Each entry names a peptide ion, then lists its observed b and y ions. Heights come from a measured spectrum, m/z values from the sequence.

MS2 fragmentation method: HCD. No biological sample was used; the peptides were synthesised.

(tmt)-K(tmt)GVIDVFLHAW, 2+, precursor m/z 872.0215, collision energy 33
(276.134, 4) y2
(413.193, 32) y3
(486.318, 23) b5(2+)
(526.277, 5) y4
(535.852, 25) b6(2+)
(587.428, 7) b1
(609.387, 87) b7(2+)
(665.929, 100) b8(2+)
(673.346, 3) y5
(734.458, 78) b9(2+)
(743.518, 5) b3
(769.977, 42) b10(2+)
(772.414, 4) y6
(856.602, 4) b4
(887.441, 1) y7
(971.629, 26) b5
(1070.697, 13) b6
(1217.766, 28) b7
(1330.850, 44) b8

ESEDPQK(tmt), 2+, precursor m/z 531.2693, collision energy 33
(217.082, 8) b2
(346.124, 2) b3
(358.711, 10) y4(2+)
(376.276, 36) y1
(461.151, 4) b4
(504.334, 20) y2
(601.387, 100) y3
(716.414, 11) y4
(845.457, 3) y5

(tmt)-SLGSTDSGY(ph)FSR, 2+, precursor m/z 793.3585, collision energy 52
(175.119, 94) y1
(262.151, 25) y2
(317.202, 100) b1
(409.219, 10) y3
(430.286, 27) b2
(487.308, 36) b3
(574.340, 21) b4
(652.249, 2) y4
(675.387, 7) b5
(709.271, 3) y5
(790.414, 25) b6
(796.303, 16) y6
(877.446, 5) b7
(934.468, 6) b8

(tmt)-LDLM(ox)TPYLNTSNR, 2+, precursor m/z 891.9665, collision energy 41
(175.119, 24) y1
(289.162, 5) y2
(343.254, 23) b1
(376.194, 10) y3
(458.281, 100) b2
(477.242, 6) y4
(571.365, 25) b3
(591.284, 6) y5
(704.369, 5) y6
(718.401, 5) b4
(819.448, 5) b5
(867.432, 3) y7
(964.485, 55) y8
(1065.532, 9) y9
(1079.564, 2) b7

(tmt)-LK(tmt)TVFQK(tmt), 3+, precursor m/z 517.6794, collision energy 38
(343.254, 32) b1
(350.760, 34) b2(2+)
(376.276, 100) y1
(401.284, 62) b3(2+)
(450.818, 68) b4(2+)
(504.334, 40) y2
(524.352, 37) b5(2+)
(588.381, 25) b6(2+)
(604.892, 37) y6(2+)
(651.403, 83) y3
(700.512, 5) b2
(750.471, 18) y4
(801.560, 6) b3
(851.519, 24) y5

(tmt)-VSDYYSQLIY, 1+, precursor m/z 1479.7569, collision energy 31
(329.239, 14) b1
(416.271, 6) b2
(531.298, 75) b3
(694.361, 41) b4
(857.424, 45) b5
(944.456, 37) b6
(1072.515, 100) b7
(1185.599, 87) b8
(1298.683, 34) b9

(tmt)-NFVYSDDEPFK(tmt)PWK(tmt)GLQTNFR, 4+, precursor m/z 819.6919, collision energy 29
(175.119, 13) y1
(322.187, 4) y2
(344.213, 16) b1
(436.230, 3) y3
(491.282, 22) b2
(537.278, 4) y4
(590.350, 39) b3
(596.854, 4) y8(2+)
(611.701, 5) y11(3+)
(660.724, 2) y12(3+)
(665.337, 6) y5
(689.893, 2) y9(2+)
(693.075, 81) y13(3+)
(736.089, 100) y14(3+)
(738.420, 48) y10(2+)
(753.413, 17) b4
(774.432, 34) y15(3+)
(778.421, 3) y6
(812.774, 2) y16(3+)
(814.442, 12) b14(3+)
(833.449, 3) b15(3+)
(835.442, 13) y7
(840.445, 7) b5
(871.144, 5) b16(3+)
(896.139, 7) y18(3+)
(900.964, 25) b11(2+)
(913.830, 6) b17(3+)
(917.049, 7) y11(2+)
(929.162, 5) y19(3+)
(947.512, 4) b18(3+)
(955.472, 36) b6
(978.185, 7) y20(3+)
(985.527, 9) b19(3+)
(990.583, 5) y12(2+)
(1034.550, 11) b20(3+)
(1039.109, 30) y13(2+)
(1070.499, 70) b7
(1103.630, 11) y14(2+)
(1161.144, 6) y15(2+)
(1199.542, 37) b8
(1218.657, 4) y16(2+)
(1262.173, 9) y17(2+)
(1343.705, 6) y18(2+)
(1443.663, 3) b10
(1475.832, 16) y10